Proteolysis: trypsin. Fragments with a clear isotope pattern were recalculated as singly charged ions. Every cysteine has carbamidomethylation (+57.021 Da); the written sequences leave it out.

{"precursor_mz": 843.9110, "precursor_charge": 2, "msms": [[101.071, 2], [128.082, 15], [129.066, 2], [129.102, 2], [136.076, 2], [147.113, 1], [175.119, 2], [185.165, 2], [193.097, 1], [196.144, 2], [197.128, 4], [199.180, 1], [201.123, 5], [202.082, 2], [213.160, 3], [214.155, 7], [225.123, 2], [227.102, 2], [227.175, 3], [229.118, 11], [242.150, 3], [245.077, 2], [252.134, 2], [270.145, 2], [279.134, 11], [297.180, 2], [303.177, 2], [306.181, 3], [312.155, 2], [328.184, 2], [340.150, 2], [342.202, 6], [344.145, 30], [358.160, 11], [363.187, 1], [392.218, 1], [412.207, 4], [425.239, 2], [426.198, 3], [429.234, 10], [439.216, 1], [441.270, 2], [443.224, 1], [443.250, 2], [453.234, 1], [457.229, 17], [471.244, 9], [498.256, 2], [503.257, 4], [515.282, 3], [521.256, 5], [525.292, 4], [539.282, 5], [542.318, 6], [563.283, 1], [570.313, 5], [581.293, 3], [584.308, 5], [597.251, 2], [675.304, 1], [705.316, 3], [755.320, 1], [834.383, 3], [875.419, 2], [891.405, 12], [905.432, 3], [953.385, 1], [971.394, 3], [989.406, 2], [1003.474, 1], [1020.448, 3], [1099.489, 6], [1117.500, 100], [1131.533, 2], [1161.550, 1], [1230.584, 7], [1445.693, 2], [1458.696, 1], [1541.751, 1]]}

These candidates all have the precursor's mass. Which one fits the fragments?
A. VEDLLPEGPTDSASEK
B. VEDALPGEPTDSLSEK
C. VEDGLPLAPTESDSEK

A fits best. Count the b and y ions that match: 13 for A, 5 for B and 5 for C.

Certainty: 0.99
Peaks accounted for: 1117.500 y11, 344.145 b3, 457.229 b4, 891.405 y9, 229.118 b2, 358.160 EDL internal, 429.234 a4, 471.244 EDLL internal, 1230.584 y12, 342.202 DLL internal, 542.318 a5, 1099.489 y11-H2O, 521.256 y5, 570.313 b5, 201.123 a2, 1020.448 y10, 834.383 y8, 227.175 LL internal, 597.251 PEGPTD internal, 245.077 ED internal, 340.150 EDL-H2O internal, 129.102 y1-H2O, 227.102 PE internal, 199.180 LL-CO internal, 363.187 y3, 147.113 y1, 439.216 b4-H2O, 1458.696 y14